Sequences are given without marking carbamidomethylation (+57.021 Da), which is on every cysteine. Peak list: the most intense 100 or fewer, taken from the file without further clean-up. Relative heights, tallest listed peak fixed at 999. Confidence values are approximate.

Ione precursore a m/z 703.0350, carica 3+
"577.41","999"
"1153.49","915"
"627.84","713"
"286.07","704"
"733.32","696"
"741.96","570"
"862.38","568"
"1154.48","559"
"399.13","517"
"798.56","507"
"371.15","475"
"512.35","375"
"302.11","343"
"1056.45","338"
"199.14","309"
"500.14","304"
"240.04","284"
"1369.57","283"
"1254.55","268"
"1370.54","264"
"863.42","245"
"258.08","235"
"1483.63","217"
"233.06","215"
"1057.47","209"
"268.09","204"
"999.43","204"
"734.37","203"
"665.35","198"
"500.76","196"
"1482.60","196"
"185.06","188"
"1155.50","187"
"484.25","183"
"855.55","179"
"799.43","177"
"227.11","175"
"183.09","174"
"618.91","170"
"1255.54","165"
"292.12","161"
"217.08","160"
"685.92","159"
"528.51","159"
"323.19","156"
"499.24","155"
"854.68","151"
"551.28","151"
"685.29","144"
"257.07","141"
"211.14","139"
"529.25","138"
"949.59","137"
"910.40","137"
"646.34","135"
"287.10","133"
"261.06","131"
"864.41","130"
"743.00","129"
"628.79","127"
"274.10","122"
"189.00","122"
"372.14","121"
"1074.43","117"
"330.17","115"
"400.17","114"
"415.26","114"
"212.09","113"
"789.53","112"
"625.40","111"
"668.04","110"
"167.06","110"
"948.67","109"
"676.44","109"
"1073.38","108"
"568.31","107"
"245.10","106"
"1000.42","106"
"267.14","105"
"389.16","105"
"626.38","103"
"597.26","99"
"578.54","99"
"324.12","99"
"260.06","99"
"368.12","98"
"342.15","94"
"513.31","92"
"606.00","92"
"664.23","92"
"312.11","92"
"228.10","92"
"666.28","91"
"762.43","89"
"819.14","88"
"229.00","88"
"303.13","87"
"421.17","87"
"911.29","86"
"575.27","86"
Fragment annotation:
y(1)	185.06
y(4)	499.24
y(5)	646.34
y(6)	733.32
y(7)	862.38
y(8)	999.43
y(8) 2+	500.14
y(9)	1056.45
y(9) 2+	529.25
y(10)	1153.49
y(10) 2+	577.41
y(11)	1254.55
y(11) 2+	627.84
y(12)	1369.57
y(12) 2+	685.29
y(13)	1482.60
y(13) 2+	741.96
y(14) 2+	798.56
b(2)	211.14
b(3)	268.09
b(4)	399.13
b(5)	512.35
b(6)	625.40
y(1)-H2O	167.06
a(2)	183.09
a(4)	371.15
a(5)	484.25
b(4) isotope	400.17
b(5) isotope	513.31
y(6) isotope	734.37
y(7) isotope	863.42
y(8) isotope	1000.42
y(9) isotope	1057.47
y(10) isotope	1154.48
y(11) isotope	1255.54
y(12) isotope	1370.54
y(13) isotope	1483.63
Shortlist:
- IPGMLIIDTPGHESFSNLR[Label:13C(6)15N(4)] [confident, 99%]
Modifications: a heavy SILAC label on R19; Molecular formula: C87[13C]6H149N21[15N]4O28S; Monoisotopic mass: 2106.0807 Da; Error: +1.2 ppm; Explained intensity: 56%; Protein match: Eukaryotic translation initiation factor 5B (EIF5B, O60841); Protein's organism: Homo sapiens; Order not shown by the fragments: I1-P2, S16-L18

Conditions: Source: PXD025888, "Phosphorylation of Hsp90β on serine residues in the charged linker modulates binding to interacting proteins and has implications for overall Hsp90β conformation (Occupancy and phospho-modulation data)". Organism of origin: Homo sapiens. Spectra were acquired on Orbitrap Fusion. Low-resolution MS/MS; allow 0.5 m/z on fragment masses.